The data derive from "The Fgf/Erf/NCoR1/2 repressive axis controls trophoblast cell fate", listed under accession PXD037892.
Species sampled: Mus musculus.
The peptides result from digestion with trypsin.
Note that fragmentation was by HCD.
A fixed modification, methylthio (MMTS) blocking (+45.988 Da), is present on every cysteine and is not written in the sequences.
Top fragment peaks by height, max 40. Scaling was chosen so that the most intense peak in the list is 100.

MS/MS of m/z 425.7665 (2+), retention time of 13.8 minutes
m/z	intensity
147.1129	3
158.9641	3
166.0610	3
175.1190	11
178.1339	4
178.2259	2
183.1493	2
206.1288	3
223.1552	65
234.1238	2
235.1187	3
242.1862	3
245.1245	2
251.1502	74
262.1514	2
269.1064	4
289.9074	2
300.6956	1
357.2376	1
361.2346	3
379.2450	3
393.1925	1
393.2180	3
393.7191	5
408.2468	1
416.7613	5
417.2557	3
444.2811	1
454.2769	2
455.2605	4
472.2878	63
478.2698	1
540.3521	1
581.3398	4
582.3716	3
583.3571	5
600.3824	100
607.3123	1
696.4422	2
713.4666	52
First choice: HLKPISR (98%)
Mods: none | Molecular formula: C38H67N13O9 | Calculated monoisotopic mass: 849.5185 Da | Mass error: -0.0 ppm | Explained intensity: 89% | Bonds covered: 5 of 6 | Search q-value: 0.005 | From protein: Splicing factor U2AF 35 kDa subunit (U2af1, Q9D883) | Protein positions: 173-179 | Residues whose order the peaks leave open: P4-I5
Annotation:
* 175.1190 = y1
* 262.1514 = y2
* 472.2878 = y4
* 600.3824 = y5
* 300.6956 = y5^2
* 713.4666 = y6
* 357.2376 = y6^2
* 251.1502 = b2
* 379.2450 = b3
* 245.1245 = y2-17
* 454.2769 = y4-18
* 455.2605 = y4-17
* 582.3716 = y5-18
* 583.3571 = y5-17
* 696.4422 = y6-17
* 361.2346 = b3-18
* 223.1552 = a2
* 416.7613 = precursor-18^2
* 417.2557 = precursor-17^2
* 242.1862 = int. LK